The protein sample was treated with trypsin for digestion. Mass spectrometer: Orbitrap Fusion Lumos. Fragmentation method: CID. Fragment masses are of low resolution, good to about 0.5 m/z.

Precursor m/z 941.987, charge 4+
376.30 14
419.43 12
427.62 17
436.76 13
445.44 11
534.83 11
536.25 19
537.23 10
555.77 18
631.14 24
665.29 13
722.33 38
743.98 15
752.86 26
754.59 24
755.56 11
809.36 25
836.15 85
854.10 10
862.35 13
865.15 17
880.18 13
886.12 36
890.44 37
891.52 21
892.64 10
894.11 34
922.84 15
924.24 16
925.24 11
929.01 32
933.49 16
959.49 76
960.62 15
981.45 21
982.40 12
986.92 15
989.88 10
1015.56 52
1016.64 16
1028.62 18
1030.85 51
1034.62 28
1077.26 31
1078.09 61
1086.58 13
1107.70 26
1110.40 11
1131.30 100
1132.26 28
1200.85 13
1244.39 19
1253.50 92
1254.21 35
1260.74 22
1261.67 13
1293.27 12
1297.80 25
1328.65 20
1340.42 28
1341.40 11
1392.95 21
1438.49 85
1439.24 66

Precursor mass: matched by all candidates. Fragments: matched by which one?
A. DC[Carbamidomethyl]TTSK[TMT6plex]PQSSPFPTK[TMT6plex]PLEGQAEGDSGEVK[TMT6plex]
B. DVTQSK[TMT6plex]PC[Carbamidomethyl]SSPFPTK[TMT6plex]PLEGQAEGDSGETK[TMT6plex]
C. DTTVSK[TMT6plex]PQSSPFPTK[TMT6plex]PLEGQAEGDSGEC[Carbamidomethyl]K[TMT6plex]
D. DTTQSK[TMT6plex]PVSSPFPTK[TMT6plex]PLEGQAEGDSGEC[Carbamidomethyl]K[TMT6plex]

D

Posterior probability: 0.99
Assignments: y1 (376.30) | y2 (536.25) | y3 (665.29) | y4 (722.33) | y5 (809.36) | y6 (924.24) | y7 (981.45) | y8 (1110.40) | y8^2 (555.77) | y17^2 (1131.30) | y17^3 (754.59) | y19^2 (1253.50) | y19^3 (836.15) | y21^2 (1340.42) | y21^3 (894.11) | y23^2 (1438.49) | b6 (890.44) | b8 (1086.58) | b10 (1260.74) | b10^2 (631.14) | b12^2 (752.86) | b15^2 (1030.85) | b21^2 (1328.65) | b21^3 (886.12) | b22^2 (1392.95) | b22^3 (929.01) | b25^3 (1015.56) | b27^3 (1077.26) | b20^3 or a6 (862.35) | y23^3 or a7 (959.49) | b6 isotope (891.52) | y6 isotope (925.24) | y7 isotope (982.40) | b10 isotope (1261.67)